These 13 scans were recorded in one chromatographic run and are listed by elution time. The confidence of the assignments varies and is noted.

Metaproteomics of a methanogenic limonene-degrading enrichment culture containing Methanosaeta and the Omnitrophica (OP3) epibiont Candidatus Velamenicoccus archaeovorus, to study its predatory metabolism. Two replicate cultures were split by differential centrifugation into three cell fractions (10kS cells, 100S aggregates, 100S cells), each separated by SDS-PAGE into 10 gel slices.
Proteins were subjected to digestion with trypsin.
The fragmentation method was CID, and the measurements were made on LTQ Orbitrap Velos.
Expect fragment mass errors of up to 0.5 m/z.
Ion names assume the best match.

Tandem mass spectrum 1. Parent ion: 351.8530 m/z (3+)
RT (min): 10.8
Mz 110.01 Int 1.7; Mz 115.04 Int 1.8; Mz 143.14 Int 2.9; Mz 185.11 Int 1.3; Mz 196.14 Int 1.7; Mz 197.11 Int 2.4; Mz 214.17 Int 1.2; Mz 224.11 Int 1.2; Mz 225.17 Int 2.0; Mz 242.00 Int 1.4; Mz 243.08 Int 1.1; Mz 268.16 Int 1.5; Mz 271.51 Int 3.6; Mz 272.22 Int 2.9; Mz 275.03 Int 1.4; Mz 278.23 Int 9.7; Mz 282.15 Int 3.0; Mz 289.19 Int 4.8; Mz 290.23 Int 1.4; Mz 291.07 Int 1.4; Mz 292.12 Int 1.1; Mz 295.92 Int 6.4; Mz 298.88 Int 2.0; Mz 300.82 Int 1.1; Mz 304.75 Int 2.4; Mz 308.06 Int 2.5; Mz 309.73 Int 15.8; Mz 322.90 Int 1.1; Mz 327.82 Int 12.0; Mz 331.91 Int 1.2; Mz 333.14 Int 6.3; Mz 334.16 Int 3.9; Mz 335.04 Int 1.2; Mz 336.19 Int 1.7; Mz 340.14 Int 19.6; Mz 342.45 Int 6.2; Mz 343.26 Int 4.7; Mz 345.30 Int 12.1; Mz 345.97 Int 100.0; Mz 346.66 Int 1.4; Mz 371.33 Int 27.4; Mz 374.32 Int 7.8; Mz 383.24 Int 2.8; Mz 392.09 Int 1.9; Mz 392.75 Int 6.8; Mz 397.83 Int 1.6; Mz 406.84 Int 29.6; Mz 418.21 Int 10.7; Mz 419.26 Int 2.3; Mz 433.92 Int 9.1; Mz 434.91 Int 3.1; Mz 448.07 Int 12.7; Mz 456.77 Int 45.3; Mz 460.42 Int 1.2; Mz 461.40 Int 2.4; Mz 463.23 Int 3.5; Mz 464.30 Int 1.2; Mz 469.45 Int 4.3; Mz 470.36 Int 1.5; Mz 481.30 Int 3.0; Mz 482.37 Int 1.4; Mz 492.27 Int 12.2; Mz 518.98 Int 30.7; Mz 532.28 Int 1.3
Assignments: y3+ +GGR = 289.19 | y4+ +E = 418.21 | y5++ +H = 278.23 | y6++ +V = 327.82 | y7++ +S = 371.33 | y8++ +A = 406.84 | y9++ +I = 463.23 | b2-NH3+ = 225.17 | precursor-H2O+++ = 345.97 | y4+ isotope = 419.26
Match: QIASVHEGGR
Estimated probability: 98%
Other candidates: nothing close
Order taken from the database: G8-R10

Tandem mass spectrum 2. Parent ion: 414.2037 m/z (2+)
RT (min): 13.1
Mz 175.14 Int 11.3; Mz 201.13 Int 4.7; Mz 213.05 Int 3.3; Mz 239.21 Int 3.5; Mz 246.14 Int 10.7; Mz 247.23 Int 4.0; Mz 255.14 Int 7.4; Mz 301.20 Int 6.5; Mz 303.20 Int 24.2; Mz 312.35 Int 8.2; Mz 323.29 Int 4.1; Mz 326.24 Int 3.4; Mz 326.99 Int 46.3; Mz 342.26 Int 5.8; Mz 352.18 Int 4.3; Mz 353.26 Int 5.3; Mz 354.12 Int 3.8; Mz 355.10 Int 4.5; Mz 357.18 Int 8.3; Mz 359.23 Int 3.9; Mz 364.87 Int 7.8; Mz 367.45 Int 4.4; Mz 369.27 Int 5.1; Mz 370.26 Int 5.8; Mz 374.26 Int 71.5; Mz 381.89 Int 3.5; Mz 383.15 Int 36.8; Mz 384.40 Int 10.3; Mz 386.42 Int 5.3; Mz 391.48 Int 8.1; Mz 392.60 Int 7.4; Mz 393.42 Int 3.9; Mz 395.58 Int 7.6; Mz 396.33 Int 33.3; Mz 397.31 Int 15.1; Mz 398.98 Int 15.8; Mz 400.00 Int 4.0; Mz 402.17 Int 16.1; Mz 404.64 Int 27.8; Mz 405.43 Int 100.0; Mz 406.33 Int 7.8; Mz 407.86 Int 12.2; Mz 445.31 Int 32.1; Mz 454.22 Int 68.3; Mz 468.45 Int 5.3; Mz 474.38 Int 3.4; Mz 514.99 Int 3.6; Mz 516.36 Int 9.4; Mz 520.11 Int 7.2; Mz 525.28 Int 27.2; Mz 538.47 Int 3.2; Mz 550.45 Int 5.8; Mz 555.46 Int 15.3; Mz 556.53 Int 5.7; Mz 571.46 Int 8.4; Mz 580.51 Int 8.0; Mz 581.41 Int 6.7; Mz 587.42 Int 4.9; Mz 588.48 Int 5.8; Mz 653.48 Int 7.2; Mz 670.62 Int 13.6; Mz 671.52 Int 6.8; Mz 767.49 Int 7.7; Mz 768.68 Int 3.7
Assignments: none
Match: unknown

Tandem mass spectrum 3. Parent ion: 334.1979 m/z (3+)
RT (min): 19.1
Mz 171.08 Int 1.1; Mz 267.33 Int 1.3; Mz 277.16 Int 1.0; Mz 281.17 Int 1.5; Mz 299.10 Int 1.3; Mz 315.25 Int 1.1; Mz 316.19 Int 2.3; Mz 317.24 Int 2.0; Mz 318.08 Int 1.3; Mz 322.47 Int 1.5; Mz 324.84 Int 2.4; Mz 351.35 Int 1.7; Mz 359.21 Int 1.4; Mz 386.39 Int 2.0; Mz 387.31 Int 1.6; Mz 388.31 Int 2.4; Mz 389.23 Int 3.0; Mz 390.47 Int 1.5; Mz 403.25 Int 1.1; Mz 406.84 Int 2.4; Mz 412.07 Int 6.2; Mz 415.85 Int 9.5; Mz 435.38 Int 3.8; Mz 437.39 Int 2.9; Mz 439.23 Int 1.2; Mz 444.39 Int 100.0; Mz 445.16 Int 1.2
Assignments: y7++ = 415.85 | y8++ +G = 444.39
Match: LGETLKSPR
Estimated probability: 70%
Other candidates: nothing close

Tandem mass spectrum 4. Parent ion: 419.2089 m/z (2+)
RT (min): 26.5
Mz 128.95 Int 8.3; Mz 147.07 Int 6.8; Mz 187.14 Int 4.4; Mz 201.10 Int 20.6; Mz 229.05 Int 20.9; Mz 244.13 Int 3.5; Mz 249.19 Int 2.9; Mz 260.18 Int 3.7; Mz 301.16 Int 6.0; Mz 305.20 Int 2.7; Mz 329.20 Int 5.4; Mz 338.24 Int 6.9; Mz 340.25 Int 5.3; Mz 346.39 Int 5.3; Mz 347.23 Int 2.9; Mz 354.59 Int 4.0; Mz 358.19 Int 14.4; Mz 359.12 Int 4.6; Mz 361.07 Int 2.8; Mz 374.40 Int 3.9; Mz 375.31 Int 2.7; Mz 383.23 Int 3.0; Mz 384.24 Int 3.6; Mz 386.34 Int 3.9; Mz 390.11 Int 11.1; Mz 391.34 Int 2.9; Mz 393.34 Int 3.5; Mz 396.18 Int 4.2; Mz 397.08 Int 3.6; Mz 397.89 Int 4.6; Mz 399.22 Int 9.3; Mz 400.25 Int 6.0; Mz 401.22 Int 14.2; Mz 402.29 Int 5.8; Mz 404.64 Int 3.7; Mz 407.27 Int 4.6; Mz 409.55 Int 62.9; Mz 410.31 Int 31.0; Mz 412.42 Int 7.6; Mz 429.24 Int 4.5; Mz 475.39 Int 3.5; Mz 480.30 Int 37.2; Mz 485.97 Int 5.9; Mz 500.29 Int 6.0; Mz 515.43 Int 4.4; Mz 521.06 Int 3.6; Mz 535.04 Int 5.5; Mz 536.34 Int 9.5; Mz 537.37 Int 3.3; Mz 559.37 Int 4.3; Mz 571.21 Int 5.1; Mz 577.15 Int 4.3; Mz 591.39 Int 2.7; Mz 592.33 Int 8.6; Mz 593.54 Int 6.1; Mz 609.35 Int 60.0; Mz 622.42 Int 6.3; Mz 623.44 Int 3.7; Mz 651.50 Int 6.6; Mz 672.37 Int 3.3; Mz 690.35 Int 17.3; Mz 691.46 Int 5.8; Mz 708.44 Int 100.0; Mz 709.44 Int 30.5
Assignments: y2+ +YR = 338.24 | y4+ +AA = 480.30 | y5+ +E = 609.35 | b2+ +DL = 229.05 | b3+ +E = 358.19 | b4+ +A = 429.24 | b5+ +A = 500.29 | y5-H2O+ = 591.39 | y5-NH3+ = 592.33 | b3-H2O+ = 340.25 | a2+ = 201.10 | a4+ = 401.22 | b3+ isotope = 359.12
Match: DLEAAYR
Estimated probability: 65%
Other candidates: nothing close

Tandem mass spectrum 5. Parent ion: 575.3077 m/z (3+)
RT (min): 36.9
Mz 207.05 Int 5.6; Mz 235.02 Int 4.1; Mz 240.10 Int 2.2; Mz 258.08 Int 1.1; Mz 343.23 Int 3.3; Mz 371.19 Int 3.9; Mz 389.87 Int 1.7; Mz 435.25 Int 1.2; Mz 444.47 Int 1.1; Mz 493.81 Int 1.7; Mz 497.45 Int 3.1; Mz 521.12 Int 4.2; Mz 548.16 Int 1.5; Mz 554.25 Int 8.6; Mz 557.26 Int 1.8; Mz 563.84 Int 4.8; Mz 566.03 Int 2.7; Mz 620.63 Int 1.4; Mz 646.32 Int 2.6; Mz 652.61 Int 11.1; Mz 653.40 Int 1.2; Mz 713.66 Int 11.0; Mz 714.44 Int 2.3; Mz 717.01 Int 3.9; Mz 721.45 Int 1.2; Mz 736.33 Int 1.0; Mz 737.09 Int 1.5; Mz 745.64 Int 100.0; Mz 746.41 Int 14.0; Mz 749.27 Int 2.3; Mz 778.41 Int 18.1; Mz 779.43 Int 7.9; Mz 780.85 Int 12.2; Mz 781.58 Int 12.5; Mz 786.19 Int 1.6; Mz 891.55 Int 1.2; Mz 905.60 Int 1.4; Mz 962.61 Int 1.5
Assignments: y6+ = 646.32 | y12++ = 652.61 | y13++ +E = 717.01 | y14++ +G = 745.64 | y14+++ = 497.45 | y15+++ +A = 521.12 | b2+ +YA = 235.02 | a2+ = 207.05
Match: YAGEM[Oxidation]GLVIKPM[Oxidation]AIAK
Estimated probability: 90%
Other candidates: nothing close
Order taken from the database: M5-K10, P11-K16

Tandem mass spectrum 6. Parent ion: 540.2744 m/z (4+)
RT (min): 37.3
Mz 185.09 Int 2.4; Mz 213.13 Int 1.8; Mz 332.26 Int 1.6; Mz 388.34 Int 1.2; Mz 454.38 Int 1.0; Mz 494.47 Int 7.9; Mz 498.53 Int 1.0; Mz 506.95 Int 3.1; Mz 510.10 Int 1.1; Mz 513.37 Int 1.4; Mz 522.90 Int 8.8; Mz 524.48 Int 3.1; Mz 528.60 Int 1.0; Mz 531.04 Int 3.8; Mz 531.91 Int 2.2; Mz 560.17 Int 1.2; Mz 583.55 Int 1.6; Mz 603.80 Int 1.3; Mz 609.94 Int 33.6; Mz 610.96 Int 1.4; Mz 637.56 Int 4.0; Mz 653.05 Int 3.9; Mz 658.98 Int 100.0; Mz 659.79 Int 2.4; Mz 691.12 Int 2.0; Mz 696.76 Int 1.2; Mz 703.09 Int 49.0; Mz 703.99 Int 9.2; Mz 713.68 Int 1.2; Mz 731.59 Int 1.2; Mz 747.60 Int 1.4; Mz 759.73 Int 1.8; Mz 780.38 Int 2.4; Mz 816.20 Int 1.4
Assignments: y17+++ = 658.98 | b2+ +AI = 185.09
Match: AIM[Oxidation]PVHLYGQAADM[Oxidation]DPIRK
Estimated probability: 85%
Other candidates: nothing close
Order taken from the database: A1-I2, M3-K19

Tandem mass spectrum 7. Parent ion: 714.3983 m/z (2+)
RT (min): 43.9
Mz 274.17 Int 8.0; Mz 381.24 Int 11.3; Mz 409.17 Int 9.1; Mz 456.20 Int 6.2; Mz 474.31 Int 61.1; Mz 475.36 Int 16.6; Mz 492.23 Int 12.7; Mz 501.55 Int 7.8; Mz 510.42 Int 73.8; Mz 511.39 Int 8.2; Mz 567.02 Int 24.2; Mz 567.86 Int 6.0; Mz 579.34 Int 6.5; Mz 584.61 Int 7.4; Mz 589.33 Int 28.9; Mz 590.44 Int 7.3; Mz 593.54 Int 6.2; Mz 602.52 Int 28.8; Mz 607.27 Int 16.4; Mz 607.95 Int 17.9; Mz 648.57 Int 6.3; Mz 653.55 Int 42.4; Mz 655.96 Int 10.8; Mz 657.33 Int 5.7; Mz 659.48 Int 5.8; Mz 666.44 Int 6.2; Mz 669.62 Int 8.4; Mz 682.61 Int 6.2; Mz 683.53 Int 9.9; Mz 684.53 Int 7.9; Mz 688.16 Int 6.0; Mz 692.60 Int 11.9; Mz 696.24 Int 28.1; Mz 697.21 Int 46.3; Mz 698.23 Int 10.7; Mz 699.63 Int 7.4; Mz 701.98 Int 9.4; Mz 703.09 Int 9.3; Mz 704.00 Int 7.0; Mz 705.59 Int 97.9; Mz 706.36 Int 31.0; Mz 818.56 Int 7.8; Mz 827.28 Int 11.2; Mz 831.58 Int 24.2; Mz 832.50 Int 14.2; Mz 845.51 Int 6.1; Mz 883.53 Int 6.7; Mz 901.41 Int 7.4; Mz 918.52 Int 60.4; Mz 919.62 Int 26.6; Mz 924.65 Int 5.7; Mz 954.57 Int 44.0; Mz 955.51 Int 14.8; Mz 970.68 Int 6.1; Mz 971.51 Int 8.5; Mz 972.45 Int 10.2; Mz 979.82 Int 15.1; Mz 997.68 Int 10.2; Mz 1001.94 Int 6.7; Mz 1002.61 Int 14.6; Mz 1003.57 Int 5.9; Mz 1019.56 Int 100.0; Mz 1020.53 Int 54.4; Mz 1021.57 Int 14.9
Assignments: none
Match: no confident match

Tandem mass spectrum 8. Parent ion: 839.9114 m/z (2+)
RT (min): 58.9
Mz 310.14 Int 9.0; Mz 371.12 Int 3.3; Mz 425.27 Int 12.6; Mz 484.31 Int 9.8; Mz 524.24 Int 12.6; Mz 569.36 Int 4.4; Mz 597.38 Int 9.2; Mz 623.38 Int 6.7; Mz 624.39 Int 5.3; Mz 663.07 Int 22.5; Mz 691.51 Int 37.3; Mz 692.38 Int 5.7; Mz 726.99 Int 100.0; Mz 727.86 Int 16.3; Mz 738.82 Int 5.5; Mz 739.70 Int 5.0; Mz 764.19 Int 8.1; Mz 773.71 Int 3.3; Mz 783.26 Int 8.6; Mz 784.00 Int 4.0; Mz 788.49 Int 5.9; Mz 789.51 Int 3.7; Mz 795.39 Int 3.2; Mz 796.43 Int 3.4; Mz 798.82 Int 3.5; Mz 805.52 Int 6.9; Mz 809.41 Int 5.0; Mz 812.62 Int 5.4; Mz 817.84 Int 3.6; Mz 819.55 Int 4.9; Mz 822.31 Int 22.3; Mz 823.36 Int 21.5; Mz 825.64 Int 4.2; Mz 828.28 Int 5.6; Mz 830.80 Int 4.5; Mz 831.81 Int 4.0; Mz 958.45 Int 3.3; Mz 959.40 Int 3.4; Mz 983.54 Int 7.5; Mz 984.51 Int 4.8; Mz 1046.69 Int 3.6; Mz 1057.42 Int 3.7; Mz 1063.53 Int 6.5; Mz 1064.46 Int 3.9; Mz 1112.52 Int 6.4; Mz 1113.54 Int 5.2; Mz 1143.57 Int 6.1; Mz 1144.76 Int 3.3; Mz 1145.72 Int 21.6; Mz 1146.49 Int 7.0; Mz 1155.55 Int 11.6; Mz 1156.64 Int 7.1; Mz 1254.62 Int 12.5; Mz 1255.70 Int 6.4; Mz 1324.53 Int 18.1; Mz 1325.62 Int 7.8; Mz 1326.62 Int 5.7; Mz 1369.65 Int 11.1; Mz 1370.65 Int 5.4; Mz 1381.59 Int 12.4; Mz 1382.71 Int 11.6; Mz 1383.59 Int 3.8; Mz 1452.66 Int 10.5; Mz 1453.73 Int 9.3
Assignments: none
Match: not identified

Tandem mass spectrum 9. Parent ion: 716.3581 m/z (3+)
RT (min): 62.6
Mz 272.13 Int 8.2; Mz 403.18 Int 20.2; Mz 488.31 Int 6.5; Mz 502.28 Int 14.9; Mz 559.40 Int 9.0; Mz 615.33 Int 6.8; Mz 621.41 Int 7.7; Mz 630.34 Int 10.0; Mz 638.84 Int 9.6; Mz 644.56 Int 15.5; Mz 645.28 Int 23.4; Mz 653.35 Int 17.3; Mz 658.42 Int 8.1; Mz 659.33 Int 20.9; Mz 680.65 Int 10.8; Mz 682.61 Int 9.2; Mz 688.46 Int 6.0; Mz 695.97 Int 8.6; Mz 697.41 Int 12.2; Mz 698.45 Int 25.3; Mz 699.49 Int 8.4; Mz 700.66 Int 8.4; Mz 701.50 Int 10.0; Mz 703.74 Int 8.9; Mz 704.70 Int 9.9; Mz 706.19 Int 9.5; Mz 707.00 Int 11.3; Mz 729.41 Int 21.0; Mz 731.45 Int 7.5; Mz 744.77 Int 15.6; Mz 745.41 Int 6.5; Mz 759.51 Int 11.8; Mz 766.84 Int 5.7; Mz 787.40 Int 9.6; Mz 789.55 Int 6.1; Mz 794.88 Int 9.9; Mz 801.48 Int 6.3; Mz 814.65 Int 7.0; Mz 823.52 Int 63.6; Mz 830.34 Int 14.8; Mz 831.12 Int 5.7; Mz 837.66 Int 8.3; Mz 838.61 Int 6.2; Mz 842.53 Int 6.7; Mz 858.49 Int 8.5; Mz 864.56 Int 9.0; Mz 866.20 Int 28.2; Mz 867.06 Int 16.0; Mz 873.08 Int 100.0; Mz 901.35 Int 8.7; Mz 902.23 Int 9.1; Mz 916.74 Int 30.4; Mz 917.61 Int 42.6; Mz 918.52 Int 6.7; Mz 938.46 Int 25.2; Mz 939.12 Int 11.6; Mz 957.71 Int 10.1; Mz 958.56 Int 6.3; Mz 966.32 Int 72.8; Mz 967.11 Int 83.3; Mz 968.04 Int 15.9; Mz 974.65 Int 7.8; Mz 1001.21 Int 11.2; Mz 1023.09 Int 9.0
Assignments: y2+ +PR = 272.13 | y3+ +M = 403.18 | y4+ +V = 502.28 | y5+ +L = 615.33 | y6+ +N = 729.41 | y7+ +I = 842.53 | y12++ = 744.77 | y13++ +L = 801.48 | b6+ = 659.33 | b7+ +Q = 787.40 | b11++ = 653.35 | b13++ +IN = 766.84 | b14++ +L = 823.52 | b15++ +V = 873.08 | b16++ +M = 938.46
Match: AVDM[Oxidation]LLQM[Oxidation]DQQINLVMPR
Estimated probability: 99%
Other candidates: nothing close
Order taken from the database: A1-L5, M8-Q11, P17-R18

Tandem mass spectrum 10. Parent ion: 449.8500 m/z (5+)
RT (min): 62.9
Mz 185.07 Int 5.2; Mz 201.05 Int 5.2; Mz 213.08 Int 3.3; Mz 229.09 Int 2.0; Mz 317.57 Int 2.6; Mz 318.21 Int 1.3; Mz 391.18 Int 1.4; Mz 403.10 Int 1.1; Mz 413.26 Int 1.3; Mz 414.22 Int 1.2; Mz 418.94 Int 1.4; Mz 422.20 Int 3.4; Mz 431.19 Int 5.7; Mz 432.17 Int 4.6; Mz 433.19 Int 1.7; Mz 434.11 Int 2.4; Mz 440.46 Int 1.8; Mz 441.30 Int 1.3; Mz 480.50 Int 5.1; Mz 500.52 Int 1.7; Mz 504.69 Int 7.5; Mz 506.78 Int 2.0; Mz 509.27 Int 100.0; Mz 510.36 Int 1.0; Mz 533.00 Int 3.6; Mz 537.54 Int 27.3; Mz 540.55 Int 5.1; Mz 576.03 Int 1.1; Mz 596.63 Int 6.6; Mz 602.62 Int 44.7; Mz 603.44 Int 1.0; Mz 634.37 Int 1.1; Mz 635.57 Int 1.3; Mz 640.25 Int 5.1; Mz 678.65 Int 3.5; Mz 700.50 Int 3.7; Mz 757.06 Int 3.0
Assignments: y3+ +FKK = 422.20 | y13+++ = 506.78 | y15+++ +WT = 602.62 | b2+ +VI = 213.08 | a2+ = 185.07
Match: VIDIWTHTTDKVSDLVFKK
Estimated probability: 95%
Other candidates: nothing close
Order taken from the database: V1-I2, D3-I4, W5-T6, H7-V16, F17-K19

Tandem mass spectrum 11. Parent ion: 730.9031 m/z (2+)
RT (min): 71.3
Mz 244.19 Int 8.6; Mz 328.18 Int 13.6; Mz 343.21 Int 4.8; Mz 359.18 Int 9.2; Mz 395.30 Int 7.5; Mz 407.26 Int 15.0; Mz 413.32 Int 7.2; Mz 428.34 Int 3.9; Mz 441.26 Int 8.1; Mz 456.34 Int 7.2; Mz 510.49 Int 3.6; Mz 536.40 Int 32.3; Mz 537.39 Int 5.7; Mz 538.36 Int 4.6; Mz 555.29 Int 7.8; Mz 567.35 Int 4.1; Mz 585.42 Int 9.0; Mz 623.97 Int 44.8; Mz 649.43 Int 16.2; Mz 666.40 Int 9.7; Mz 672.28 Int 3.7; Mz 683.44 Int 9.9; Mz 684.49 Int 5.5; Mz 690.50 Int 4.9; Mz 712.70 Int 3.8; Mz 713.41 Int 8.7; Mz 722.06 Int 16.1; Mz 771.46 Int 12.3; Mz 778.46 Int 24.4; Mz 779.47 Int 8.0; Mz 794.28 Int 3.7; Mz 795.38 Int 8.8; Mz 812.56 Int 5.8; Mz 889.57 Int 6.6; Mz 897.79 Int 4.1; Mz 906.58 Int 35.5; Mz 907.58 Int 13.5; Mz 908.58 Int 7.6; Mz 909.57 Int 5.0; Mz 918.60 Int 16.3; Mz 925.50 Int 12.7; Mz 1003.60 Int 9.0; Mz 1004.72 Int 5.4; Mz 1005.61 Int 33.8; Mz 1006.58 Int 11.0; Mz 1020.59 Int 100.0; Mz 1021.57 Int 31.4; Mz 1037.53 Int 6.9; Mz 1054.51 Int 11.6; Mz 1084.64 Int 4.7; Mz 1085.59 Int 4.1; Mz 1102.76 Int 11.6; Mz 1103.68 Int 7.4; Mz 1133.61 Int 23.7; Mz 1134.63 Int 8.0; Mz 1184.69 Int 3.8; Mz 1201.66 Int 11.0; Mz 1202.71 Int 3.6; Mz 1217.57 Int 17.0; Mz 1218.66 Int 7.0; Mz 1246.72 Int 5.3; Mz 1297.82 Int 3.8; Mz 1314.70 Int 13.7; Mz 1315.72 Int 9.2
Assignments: y2+ +PK = 244.19 | y3+ +D = 359.18 | y5+ +LL = 585.42 | y7+ +SV = 771.46 | y8+ +F = 918.60 | y9+ +S = 1005.61 | b3+ +LDN = 343.21 | b4+ +L = 456.34 | b6+ +SF = 690.50 | b10+ = 1102.76 | b11+ +D = 1217.57 | b12+ +P = 1314.70 | y5-H2O+ = 567.35 | y6-H2O+ = 666.40 | b6-H2O+ = 672.28 | b10-H2O+ = 1084.64 | b12-NH3+ = 1297.82 | a4+ = 428.34 | precursor-H2O++ = 722.06 | y9+ isotope = 1006.58 | b10+ isotope = 1103.68 | b11+ isotope = 1218.66 | b12+ isotope = 1315.72
Match: LDNLSFSVLLDPK
Estimated probability: 99%
Other candidates: nothing close
Order taken from the database: L1-N3, S7-V8

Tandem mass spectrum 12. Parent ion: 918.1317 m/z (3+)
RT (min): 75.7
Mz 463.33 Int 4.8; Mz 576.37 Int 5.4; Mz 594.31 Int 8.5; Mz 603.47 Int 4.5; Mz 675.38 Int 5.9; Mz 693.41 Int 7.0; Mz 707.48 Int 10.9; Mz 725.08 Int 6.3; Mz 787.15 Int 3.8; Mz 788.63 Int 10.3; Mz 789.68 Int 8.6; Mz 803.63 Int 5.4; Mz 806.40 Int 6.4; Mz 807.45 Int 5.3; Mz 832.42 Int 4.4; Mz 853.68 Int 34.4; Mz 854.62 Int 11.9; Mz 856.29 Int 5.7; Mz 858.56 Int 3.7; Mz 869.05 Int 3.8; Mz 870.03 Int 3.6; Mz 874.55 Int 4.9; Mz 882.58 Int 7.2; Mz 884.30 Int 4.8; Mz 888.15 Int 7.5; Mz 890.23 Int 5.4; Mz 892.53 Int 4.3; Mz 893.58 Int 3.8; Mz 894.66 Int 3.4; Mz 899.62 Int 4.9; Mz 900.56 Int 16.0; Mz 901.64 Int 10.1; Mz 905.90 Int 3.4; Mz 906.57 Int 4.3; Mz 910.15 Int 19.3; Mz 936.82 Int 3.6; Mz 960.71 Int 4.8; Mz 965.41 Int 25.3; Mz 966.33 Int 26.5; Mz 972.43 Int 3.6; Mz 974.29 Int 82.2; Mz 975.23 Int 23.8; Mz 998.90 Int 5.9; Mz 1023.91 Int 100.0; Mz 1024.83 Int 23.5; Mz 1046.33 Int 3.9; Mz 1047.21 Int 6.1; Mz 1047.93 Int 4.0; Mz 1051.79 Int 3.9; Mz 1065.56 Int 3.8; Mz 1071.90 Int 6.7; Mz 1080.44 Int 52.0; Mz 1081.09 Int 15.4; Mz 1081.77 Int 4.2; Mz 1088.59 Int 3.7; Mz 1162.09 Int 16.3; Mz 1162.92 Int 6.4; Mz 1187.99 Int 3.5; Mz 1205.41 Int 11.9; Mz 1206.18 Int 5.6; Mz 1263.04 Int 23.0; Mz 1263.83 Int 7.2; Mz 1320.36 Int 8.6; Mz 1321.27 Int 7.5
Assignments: y5+ = 603.47 | y9+ = 1088.59 | y12++ +NFV = 725.08 | y14++ +EQ = 853.68 | y15++ +I = 910.15 | y16++ +Q = 974.29 | y17++ +V = 1023.91 | y18++ +L = 1080.44 | y19++ +Y = 1162.09 | y20++ +S = 1205.41 | y21++ +D = 1263.04 | y22++ +D = 1320.36 | b5+ = 594.31 | b6+ +L = 707.48 | b7+ +V = 806.40 | y16-H2O++ or y16-NH3++ = 965.41
Match: IDDSYLVQIEQNFVEQLDKNVSR
Estimated probability: 99%
Other candidates: nothing close
Order taken from the database: E10-Q11, N12-V14, E15-D18, K19-R23

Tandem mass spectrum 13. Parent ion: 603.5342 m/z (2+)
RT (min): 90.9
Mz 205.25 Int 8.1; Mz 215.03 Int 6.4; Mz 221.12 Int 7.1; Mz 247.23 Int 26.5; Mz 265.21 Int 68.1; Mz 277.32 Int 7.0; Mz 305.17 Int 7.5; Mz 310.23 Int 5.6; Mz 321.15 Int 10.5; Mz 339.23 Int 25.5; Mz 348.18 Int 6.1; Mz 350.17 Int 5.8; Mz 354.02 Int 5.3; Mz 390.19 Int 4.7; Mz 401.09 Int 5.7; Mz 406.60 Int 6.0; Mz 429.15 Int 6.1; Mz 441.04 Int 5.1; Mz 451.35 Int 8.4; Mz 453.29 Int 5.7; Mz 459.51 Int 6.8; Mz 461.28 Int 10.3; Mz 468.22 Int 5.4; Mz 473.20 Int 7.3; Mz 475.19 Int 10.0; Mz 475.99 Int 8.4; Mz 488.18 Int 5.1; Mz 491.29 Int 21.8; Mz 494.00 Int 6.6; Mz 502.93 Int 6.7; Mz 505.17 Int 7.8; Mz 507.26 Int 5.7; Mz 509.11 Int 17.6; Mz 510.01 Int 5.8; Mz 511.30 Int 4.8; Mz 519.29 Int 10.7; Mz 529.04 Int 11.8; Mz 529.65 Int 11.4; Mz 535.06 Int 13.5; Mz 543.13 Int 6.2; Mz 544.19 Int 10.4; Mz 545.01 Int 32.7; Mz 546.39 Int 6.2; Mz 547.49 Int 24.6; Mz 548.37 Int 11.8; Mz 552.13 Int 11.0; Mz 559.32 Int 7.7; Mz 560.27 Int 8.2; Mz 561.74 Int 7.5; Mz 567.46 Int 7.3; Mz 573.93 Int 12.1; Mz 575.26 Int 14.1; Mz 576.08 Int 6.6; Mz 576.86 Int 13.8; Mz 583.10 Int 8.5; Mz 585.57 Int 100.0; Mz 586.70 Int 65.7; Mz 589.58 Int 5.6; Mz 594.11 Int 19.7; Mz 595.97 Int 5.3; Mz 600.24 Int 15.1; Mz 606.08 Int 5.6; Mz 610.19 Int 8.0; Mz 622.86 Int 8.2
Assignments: none
Match: no peptide assigned